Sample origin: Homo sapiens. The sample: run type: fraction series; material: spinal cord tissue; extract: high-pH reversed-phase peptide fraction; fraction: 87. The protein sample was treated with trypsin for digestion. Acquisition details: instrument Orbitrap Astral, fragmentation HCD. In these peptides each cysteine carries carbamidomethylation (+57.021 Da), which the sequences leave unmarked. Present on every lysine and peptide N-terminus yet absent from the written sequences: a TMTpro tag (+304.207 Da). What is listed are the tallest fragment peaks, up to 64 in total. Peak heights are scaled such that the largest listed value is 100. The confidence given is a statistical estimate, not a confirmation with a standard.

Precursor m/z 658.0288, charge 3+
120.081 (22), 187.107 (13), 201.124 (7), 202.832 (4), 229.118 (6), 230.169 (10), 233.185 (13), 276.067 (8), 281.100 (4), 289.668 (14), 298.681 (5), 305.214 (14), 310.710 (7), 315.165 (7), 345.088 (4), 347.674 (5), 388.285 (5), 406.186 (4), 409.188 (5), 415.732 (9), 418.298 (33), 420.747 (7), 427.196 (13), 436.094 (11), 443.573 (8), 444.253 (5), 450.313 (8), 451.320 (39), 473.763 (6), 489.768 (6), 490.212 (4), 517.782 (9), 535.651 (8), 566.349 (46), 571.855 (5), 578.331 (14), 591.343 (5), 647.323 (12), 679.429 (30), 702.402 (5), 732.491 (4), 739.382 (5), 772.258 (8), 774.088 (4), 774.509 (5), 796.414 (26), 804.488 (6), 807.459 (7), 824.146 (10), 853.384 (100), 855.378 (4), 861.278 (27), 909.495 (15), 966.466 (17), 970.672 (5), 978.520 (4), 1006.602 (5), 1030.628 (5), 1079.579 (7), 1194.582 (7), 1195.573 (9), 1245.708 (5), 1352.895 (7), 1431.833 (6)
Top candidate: ICCDILDVLDK
Probability correct: 0.99
Could also be: -
Molecular formula: C73[13C]14H148N16[15N]4O26S2
Monoisotopic mass: 1971.0666 Da
Matched intensity: 43%
Backbone bonds with an ion: 8 of 10
Organism: Homo sapiens
Stretches of unproven order: C3-D4, L6-D7
Assignments:
853.384 → b4
566.349 → y2
451.320 → y1
418.298 → b1
679.429 → y3
966.466 → b5
578.331 → b2
305.214 → intact tag
436.094 → internal-CCD
1194.582 → b7
1006.602 → y6